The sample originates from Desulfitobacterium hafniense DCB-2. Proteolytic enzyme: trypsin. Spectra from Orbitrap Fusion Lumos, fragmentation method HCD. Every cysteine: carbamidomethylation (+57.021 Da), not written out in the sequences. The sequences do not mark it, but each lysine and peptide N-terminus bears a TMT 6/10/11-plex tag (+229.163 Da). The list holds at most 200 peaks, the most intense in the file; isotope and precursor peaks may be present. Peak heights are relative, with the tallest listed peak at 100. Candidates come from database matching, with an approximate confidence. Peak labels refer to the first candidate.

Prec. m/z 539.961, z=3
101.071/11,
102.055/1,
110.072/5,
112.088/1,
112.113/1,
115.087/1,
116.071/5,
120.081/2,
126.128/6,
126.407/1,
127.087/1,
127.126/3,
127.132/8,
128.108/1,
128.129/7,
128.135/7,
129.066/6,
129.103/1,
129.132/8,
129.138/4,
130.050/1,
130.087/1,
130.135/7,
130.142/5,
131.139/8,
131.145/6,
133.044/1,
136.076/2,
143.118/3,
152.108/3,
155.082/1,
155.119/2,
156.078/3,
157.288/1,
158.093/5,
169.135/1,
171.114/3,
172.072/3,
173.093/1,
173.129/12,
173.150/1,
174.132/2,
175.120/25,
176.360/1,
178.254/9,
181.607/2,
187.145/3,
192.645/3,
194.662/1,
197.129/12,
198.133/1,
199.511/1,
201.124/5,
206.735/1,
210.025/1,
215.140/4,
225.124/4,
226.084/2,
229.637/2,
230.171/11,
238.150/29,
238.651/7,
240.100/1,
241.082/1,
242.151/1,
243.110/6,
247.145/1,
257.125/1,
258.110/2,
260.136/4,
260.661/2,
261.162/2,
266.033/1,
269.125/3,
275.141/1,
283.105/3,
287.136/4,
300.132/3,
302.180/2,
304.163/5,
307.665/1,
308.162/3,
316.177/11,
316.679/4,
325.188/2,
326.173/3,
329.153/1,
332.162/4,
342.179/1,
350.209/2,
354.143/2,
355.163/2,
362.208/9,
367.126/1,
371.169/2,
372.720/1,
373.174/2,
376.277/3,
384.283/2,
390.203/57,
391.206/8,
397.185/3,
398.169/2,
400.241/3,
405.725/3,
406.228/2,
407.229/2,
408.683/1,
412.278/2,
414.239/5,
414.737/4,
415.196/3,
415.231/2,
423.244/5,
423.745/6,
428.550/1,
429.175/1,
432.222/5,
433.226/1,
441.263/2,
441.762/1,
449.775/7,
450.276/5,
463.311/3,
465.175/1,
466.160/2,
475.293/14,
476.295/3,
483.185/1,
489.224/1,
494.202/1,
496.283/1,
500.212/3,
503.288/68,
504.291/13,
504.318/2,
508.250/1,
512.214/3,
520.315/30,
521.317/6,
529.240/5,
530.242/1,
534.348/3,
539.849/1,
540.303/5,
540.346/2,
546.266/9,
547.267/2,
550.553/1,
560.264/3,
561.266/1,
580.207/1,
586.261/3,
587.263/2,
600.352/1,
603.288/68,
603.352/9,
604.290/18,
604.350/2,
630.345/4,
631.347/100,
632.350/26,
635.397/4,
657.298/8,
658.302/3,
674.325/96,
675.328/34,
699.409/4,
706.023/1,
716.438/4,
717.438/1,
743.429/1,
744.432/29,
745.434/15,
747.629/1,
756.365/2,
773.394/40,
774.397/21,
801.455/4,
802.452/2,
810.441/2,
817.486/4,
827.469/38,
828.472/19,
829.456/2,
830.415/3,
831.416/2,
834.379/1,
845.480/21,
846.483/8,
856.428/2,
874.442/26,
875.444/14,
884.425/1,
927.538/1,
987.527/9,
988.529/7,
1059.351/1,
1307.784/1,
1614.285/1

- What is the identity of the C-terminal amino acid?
  That is arginine (R).

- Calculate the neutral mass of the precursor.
  That works out to 1616.861 Da: (m/z − 1.00728) × 3.

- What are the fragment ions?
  [(175.12, "y1 +R"), (304.16, "y2 +E"), (432.22, "y3 +Q"), (546.27, "y4 +N"), (603.29, "y5 +G"), (674.33, "y6 +A"), (773.39, "y7 +V"), (874.44, "y8 +T"), (987.53, "y9 +L"), (390.20, "b1 +C"), (503.29, "b2 +I"), (631.35, "b3 +Q"), (744.43, "b4 +L"), (845.48, "b5 +T"), (158.09, "y1-NH3"), (287.14, "y2-NH3"), (415.20, "y3-NH3"), (529.24, "y4-NH3"), (586.26, "y5-NH3"), (657.30, "y6-NH3"), (329.15, "y6-NH3^2"), (756.37, "y7-NH3"), (856.43, "y8-H2O"), (827.47, "b5-H2O"), (362.21, "a1"), (475.29, "a2"), (603.35, "a3"), (716.44, "a4"), (817.49, "a5"), (129.07, "internal AG"), (143.12, "internal VA-CO"), (171.11, "internal VA"), (172.07, "internal GN"), (173.13, "internal TV-CO"), (187.15, "internal LT-CO"), (197.13, "internal LT-H2O"), (201.12, "internal TV"), (215.14, "internal LT"), (240.10, "internal QE-H2O"), (242.15, "internal IQ"), (243.11, "internal NQ"), (258.11, "internal QE"), (300.13, "internal GNQ"), (342.18, "internal VAGN"), (371.17, "internal AGNQ"), (429.18, "internal GNQE"), (101.07, "immonium Q"), (102.06, "immonium E"), (112.09, "immonium R-NH3"), (133.04, "immonium C(cam)"), (230.17, "intact tag"), (126.13, "tag reporter"), (127.13, "tag reporter"), (127.13, "tag reporter"), (128.13, "tag reporter"), (128.14, "tag reporter"), (129.13, "tag reporter"), (129.14, "tag reporter"), (130.14, "tag reporter"), (130.14, "tag reporter"), (131.14, "tag reporter"), (131.15, "tag reporter"), (174.13, "internal TV-CO M+1"), (198.13, "internal LT-H2O M+1"), (391.21, "b1 M+1"), (433.23, "y3 M+1"), (476.30, "a2 M+1"), (504.29, "b2 M+1"), (530.24, "y4-NH3 M+1"), (547.27, "y4 M+1"), (587.26, "y5-NH3 M+1"), (604.29, "y5 M+1"), (604.35, "a3 M+1"), (632.35, "b3 M+1"), (658.30, "y6-NH3 M+1"), (675.33, "y6 M+1"), (717.44, "a4 M+1"), (745.43, "b4 M+1"), (774.40, "y7 M+1"), (828.47, "b5-H2O M+1"), (846.48, "b5 M+1"), (875.44, "y8 M+1"), (988.53, "y9 M+1")]

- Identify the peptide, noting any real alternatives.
  CIQLTVAGNQER
Match probability: 99%
Runners-up: n/a

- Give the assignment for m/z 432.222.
  Identity of m/z 432.222: y3 - the last 3 residues (QER), charge 1+.